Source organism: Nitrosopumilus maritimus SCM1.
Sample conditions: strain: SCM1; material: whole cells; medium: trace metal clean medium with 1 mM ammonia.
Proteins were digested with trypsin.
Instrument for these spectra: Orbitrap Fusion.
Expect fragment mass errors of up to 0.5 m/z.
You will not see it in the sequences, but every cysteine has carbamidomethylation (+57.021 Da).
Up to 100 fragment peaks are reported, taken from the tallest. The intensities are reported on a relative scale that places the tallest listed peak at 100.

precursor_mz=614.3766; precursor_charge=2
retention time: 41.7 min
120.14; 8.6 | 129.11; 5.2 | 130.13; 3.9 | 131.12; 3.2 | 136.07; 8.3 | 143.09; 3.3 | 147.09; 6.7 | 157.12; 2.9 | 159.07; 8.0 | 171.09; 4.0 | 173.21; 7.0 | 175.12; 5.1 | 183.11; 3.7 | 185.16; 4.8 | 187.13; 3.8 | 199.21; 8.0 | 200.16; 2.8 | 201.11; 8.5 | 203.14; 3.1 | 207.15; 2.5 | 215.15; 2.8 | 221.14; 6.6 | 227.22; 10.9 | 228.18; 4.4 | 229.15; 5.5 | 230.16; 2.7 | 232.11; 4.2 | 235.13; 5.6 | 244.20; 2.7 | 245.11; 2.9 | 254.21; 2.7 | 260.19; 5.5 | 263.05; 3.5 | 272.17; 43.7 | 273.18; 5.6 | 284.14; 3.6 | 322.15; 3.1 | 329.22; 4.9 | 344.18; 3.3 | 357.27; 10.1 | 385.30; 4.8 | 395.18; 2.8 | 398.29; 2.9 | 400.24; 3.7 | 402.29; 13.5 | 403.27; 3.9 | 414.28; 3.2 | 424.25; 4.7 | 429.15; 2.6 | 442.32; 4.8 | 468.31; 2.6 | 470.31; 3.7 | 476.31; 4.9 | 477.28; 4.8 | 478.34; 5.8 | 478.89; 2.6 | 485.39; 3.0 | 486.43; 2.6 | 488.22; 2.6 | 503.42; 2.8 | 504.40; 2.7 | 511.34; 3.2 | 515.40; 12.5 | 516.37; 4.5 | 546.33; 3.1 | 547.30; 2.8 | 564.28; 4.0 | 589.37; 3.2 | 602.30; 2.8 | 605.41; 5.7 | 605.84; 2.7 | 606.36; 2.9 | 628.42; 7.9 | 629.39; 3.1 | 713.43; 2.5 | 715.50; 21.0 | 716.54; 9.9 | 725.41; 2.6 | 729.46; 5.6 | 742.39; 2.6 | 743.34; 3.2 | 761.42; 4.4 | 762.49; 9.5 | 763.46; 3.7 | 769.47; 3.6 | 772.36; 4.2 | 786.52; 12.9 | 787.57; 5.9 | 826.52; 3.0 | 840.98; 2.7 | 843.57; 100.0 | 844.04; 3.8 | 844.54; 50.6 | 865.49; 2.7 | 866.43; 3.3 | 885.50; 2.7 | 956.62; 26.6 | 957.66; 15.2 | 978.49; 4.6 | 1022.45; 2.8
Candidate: TGLIGASILGLGR [0.99]
Mods: none
Mass error: +3.2 ppm
Share of listed intensity explained: 49%
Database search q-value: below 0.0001
Protein: Phosphate transport system permease protein (Nmar_0481, A9A191)
Protein's organism: Nitrosopumilus maritimus
Neutral mass: 1226.739 Da
Stretches of unproven order: T1-G2, G10-L11
What each peak is: 175.12 y1; 232.11 y2; 402.29 y4; 515.40 y5; 628.42 y6; 715.50 y7; 786.52 y8; 843.57 y9; 956.62 y10; 159.07 b2; 272.17 b3; 442.32 b5; 713.43 b8; 157.12 y1-H2O; 215.15 y2-NH3; 769.47 y8-NH3; 254.21 b3-H2O; 424.25 b5-H2O; 244.20 a3; 357.27 a4; 414.28 a5; 403.27 y4 iso1; 516.37 y5 iso1; 629.39 y6 iso1; 716.54 y7 iso1; 787.57 y8 iso1; 957.66 y10 iso1